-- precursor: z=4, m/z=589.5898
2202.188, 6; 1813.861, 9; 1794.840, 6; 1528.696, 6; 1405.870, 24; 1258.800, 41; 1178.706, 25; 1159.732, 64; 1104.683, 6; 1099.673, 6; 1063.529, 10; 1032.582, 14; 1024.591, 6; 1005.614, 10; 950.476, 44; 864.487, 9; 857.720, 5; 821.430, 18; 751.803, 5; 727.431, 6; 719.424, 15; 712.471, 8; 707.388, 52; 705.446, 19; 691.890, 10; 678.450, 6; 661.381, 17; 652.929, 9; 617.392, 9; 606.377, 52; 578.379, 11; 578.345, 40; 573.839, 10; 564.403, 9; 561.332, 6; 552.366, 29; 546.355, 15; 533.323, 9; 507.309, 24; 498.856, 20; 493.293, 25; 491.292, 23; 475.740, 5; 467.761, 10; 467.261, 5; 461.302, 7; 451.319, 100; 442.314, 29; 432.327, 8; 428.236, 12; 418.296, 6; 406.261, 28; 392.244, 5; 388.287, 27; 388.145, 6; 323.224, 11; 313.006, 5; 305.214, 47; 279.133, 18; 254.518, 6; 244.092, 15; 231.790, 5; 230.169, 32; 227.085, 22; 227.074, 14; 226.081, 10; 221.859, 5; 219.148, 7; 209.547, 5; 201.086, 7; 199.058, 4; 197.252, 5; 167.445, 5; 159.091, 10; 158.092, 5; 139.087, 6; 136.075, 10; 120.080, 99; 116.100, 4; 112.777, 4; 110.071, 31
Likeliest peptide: (tmtpro)-TTAENEFVM(diox)LK(tmtpro)K(tmtpro)
How sure: fairly high, 90%
Formula: C86[13C]21H178N18[15N]6O31S | Calculated monoisotopic mass: 2354.3337 Da | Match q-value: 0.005
Peak identities: F immonium 120.080, int(AE) 201.086, int(EN-H2O) 226.081, int(EN) 244.092, tag ion 305.214, b1 406.261, y2(2+) 442.314, y1 451.319, y3(2+) 498.856, b2 507.309, b3 578.345, b4 707.388, b5 821.430, b6 950.476, y4 1159.732, y5 1258.800, y6 1405.870

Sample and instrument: Sample origin: Rattus norvegicus. Conditions of this sample: material: primary neurons. The proteins were cleaved with trypsin. Acquired on Orbitrap Exploris 480. Fragment peaks have been charge-reduced to 1+ wherever their charge could be determined.